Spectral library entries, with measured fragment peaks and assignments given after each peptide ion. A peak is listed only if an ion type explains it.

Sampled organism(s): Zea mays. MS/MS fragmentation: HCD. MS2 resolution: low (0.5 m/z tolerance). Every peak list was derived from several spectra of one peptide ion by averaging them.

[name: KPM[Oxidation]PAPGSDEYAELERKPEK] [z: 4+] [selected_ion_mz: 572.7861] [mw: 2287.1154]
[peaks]
    pk 373.31 100 y3+ or b3+
    pk 541.41 95 b5+
    pk 874.75 73 y15++
    pk 631.81 62 y10++
    pk 187.21 60 b3++ or y3++
    pk 826.24 60 y14++
    pk 696.69 58 y11++
    pk 550.57 49 y9++
    pk 753.83 32 y12++
    pk 136.06 31 Imm-Y
    pk 583.59 29 y15+++
    pk 797.73 29 y13++
    pk 687.62 27 y11-H2O++
    pk 542.42 26 b5+ M+1
    pk 695.51 25 b7+ or b13++
    pk 355.29 22 b3-H2O+ or y3-H2O+
    pk 899.62 21 y7+
    pk 657.49 21 y5+
    pk 1099.67 20 y9+
    pk 470.35 20 b4+
    pk 226.25 19 b2+
    pk 623.16 19 y10-H2O++
    pk 1028.64 18 y8+
How sure: 99%

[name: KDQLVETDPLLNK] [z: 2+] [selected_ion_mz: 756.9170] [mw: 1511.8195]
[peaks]
    pk 584.45 100 y5+ or b5+
    pk 929.57 72 y8+
    pk 374.25 24 y3+
    pk 1139.66 20 b10+
    pk 147.15 15 y1+
    pk 1252.73 12 b11+
    pk 1384.85 10 y12+
    pk 355.22 10 b3-NH3+
    pk 912.59 10 y8-NH3+ or b8-NH3+
    pk 1140.75 9 b10+ M+1
    pk 713.51 8 b6+
    pk 699.51 7 y6+
    pk 814.58 5 b7+
    pk 1123.77 2 y10-H2O+
How sure: 99%